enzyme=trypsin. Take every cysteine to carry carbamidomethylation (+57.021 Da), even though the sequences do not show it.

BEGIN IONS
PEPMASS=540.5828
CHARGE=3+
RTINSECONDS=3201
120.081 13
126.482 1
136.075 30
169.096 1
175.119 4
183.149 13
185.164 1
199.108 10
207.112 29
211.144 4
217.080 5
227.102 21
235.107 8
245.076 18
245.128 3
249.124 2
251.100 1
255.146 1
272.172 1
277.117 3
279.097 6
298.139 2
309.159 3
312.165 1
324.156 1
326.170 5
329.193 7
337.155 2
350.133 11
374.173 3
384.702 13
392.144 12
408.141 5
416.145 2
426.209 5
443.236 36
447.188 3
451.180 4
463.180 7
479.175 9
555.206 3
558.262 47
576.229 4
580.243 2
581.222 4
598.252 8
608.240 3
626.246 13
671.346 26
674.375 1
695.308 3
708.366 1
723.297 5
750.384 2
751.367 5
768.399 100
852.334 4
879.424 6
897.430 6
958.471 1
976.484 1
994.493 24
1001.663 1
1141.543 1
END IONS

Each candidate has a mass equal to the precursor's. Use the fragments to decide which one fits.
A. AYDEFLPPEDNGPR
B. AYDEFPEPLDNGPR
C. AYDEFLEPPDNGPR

Result: B, AYDEFPEPLDNGPR. Matches (b and y ions) = 11 for A, 15 for B and 11 for C.

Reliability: 0.99
Fragment assignments: Imm-F at 120.081, Imm-Y at 136.075, y1 at 175.119, internal PL-CO at 183.149, internal PE-CO at 199.108, a2 at 207.112, internal PL at 211.144, internal DE-CO at 217.080, internal PE at 227.102, b2 at 235.107, internal DE at 245.076, internal FP at 245.128, internal EF-CO at 249.124, internal YD-CO at 251.100, y2-NH3 at 255.146, y2 at 272.172, internal EF at 277.117, internal YD at 279.097, y3-NH3 at 312.165, internal PEP at 324.156, internal PLD at 326.170, y3 at 329.193, b3 at 350.133, internal EFP at 374.173, y7++ at 384.702, internal DEF at 392.144, internal YDE at 408.141, y4-NH3 at 426.209, y4 at 443.236, a4 at 451.180, b4 at 479.175, internal YDEF at 555.206, y5 at 558.262, a5 at 598.252, b5-H2O at 608.240, b5 at 626.246, y6 at 671.346, b6 at 723.297, y7-H2O at 750.384, y7-NH3 at 751.367, y7 at 768.399, b7 at 852.334, y8-H2O at 879.424, y9-H2O at 976.484, y9 at 994.493